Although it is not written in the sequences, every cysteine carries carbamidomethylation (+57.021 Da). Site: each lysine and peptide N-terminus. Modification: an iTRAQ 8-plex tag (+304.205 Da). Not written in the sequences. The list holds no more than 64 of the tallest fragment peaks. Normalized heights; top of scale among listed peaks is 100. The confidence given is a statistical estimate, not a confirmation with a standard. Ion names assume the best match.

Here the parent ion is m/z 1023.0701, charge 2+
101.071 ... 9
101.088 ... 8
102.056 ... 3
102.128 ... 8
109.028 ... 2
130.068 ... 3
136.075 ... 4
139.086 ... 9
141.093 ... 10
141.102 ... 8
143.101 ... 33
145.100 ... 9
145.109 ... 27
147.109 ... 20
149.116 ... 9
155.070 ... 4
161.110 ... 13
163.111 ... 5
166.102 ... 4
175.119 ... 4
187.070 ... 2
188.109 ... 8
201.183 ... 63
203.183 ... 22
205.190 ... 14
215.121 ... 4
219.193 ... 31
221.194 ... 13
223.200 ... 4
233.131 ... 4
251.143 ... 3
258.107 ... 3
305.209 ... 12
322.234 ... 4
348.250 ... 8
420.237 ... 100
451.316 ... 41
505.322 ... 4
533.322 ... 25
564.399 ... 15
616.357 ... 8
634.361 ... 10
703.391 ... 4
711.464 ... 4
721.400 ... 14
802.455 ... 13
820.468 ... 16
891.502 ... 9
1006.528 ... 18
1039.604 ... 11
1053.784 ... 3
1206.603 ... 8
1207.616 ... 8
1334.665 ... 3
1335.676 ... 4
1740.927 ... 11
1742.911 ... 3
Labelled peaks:
- y1+, 451.316
- y2+, 564.399
- y3+, 711.464
- y6+, 1039.604
- b1+, 420.237
- b2+, 533.322
- b3+, 634.361
- b4+, 721.400
- b5+, 820.468
- b6+, 891.502
- b7+, 1006.528
- b9+, 1206.603
- b10+, 1334.665
- b3-H2O+, 616.357
- b4-H2O+, 703.391
- b5-H2O+, 802.455
- a2+, 505.322
- int(AD), 187.070
- int(EQ), 258.107
- immonium Q, 101.071
- immonium E, 102.056
- intact tag, 305.209
- b9+ M+1, 1207.616
- b10+ M+1, 1335.676
Match: DLTSVADAEQFLK
Probability: 99%
Mods: only the fixed ones | Monoisotopic mass: 2044.1302 Da | Precursor mass error: -2.2 ppm | Backbone bonds with an ion: 11 of 12 | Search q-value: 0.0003 | Protein match: Protein disulfide-isomerase (Pdi, P54399) | Residues the ladder does not order: A8-E9

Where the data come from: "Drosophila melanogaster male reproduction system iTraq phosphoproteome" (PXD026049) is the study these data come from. Biological source: Drosophila melanogaster. Sample details: material: male reproductive system (testis, accessory gland, ejaculatory duct, ejaculatory bulb); extract: TiO2 phosphopeptide enrichment; mixed conditions: Wolbachia wMel-infected and uninfected males, 3 replicates each. Proteins were cut into peptides with trypsin. For these measurements the instrument was Q Exactive HF and fragmentation was done by HCD.